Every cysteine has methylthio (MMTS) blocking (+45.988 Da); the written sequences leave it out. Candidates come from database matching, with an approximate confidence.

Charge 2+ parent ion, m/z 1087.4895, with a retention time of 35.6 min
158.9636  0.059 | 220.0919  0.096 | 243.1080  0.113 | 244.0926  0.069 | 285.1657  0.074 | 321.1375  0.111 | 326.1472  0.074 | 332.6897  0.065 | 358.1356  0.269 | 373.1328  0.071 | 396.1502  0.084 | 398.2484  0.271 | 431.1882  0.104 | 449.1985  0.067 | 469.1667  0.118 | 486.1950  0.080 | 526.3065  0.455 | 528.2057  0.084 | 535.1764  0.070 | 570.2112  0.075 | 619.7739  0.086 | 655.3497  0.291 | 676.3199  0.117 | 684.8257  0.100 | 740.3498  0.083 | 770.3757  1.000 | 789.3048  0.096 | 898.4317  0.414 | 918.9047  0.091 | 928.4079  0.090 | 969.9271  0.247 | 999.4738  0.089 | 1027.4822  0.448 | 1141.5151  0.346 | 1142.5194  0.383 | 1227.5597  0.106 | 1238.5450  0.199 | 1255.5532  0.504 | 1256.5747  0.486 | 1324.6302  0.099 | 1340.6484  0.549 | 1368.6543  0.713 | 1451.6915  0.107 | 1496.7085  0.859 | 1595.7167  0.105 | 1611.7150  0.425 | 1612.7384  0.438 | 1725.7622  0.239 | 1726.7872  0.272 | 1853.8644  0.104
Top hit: RQLQEDQENNLQDNQTSN
Probability correct: 0.99
Elemental formula: C84H136N30O38; Calculated monoisotopic mass: 2172.9632 Da; Error: +0.6 ppm; Explained intensity: 77%; Backbone bonds with an ion: 15 of 17; Peptide ends: one end was not made by the enzyme
Fragment annotation:
158.9636  0.059 "n/a" | 220.0919  0.096 "y2" | 243.1080  0.113 "NQ internal" | 244.0926  0.069 "DQ internal" | 285.1657  0.074 "b2" | 321.1375  0.111 "y3" | 326.1472  0.074 "n/a" | 332.6897  0.065 "n/a" | 358.1356  0.269 "ENN internal" | 373.1328  0.071 "QED internal" | 396.1502  0.084 "n/a" | 398.2484  0.271 "b3" | 431.1882  0.104 "y4-H2O" | 449.1985  0.067 "y4" | 469.1667  0.118 "n/a" | 486.1950  0.080 "QENN internal" | 526.3065  0.455 "b4" | 528.2057  0.084 "n/a" | 535.1764  0.070 "n/a" | 570.2112  0.075 "n/a" | 619.7739  0.086 "b10-NH3²⁺" | 655.3497  0.291 "b5" | 676.3199  0.117 "b11-NH3²⁺" | 684.8257  0.100 "b11²⁺" | 740.3498  0.083 "b12-NH3²⁺" | 770.3757  1.000 "b6" | 789.3048  0.096 "y7-NH3" | 898.4317  0.414 "b7" | 918.9047  0.091 "b15-NH3²⁺" | 928.4079  0.090 "n/a" | 969.9271  0.247 "n/a" | 999.4738  0.089 "n/a" | 1027.4822  0.448 "b8" | 1141.5151  0.346 "b9" | 1142.5194  0.383 "b9 13C" | 1227.5597  0.106 "a10" | 1238.5450  0.199 "b10-NH3" | 1255.5532  0.504 "b10" | 1256.5747  0.486 "n/a" | 1324.6302  0.099 "n/a" | 1340.6484  0.549 "a11" | 1368.6543  0.713 "b11" | 1451.6915  0.107 "n/a" | 1496.7085  0.859 "b12" | 1595.7167  0.105 "n/a" | 1611.7150  0.425 "b13" | 1612.7384  0.438 "n/a" | 1725.7622  0.239 "b14" | 1726.7872  0.272 "n/a" | 1853.8644  0.104 "n/a"

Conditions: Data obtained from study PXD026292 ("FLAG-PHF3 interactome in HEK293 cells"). The sample material stems from Homo sapiens. The protein sample was treated with trypsin for digestion. Fragmentation by HCD; spectra measured on Q Exactive.